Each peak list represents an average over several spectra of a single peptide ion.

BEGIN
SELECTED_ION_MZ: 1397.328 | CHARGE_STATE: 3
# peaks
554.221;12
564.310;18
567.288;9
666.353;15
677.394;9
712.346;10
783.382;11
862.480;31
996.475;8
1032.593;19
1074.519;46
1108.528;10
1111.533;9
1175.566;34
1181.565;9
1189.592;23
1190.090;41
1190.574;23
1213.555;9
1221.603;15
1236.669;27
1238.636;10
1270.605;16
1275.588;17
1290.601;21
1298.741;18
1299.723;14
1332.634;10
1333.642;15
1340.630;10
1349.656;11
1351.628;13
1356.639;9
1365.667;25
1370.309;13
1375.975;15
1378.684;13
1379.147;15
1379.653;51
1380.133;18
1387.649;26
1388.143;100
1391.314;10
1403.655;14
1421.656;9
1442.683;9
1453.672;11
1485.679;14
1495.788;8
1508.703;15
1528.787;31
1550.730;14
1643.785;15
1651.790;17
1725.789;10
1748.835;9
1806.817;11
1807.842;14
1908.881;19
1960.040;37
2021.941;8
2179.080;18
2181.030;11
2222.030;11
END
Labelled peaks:
712.346 y6
783.382 y7 +A
1074.519 y10 +PGH
1175.566 y11 +T
1290.601 y12 +D
1403.655 y13 +L
1550.730 y14 +F
1651.790 y15 +T
1340.630 y38(3+)
1108.528 b12
1221.603 b13 +I
1349.656 b15 +GA
1748.835 b18 +YHV
2222.030 b22
1111.533 b22(2+)
1213.555 b24(2+) +GM(+15.99)
1332.634 b15-NH3
666.353 b15-H2O(2+)
1391.314 p-H2O(3+)
1333.642 b15-NH3 isotope
Best hit: VASGEAGGITQHIGAYHVETENGM(+15.99)ITFLDTPGHAAFTSMR
Assignment confidence: 0.90
Mods: oxidation on M24 | Monoisotopic mass: 4188.9633 Da | Explained intensity: 26% | Bond coverage: 15 of 39 | Protein: Translation initiation factor IF-2 (infB, P0A705) | Protein positions: 416-455 | Species: Escherichia coli

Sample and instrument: Biological source: Escherichia coli. The experiment used HCD for fragmentation.